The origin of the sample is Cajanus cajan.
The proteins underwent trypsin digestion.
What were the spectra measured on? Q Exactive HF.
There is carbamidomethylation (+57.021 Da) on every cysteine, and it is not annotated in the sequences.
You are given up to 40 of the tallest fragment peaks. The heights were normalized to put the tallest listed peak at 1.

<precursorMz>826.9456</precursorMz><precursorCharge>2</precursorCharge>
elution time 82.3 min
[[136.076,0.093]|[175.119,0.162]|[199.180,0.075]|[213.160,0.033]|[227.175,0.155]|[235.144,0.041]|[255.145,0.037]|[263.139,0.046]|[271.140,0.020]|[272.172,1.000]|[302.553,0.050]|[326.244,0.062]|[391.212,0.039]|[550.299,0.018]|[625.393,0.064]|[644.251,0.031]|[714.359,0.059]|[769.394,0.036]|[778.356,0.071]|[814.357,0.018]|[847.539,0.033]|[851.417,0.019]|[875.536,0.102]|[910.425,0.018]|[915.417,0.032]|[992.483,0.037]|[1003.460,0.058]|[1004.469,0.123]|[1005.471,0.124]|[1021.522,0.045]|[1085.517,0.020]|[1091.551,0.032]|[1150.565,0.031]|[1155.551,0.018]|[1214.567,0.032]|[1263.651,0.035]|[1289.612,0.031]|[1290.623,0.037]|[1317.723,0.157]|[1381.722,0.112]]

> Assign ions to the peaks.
{"175.119": "y1 +R", "272.172": "y2 +P", "778.356": "y6", "915.417": "y7 +H", "1085.517": "y9 +GL", "1214.567": "y10 +E", "227.175": "b2 +IL", "326.244": "b3 +V", "625.393": "b6 +IEG", "875.536": "b8 +LH", "1381.722": "b12", "255.145": "y2-17", "714.359": "y6-64", "851.417": "y7-64", "1021.522": "y9-64", "1150.565": "y10-64", "1263.651": "y11-64", "1317.723": "b12-64", "199.180": "a2", "847.539": "a8", "213.160": "int(LV)"}

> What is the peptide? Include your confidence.
ILVIEGLHPM(+15.99)FDPR (confident)

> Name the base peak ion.
m/z 272.172 corresponds to y2, i.e. the last 2 residues (PR), charge 1+.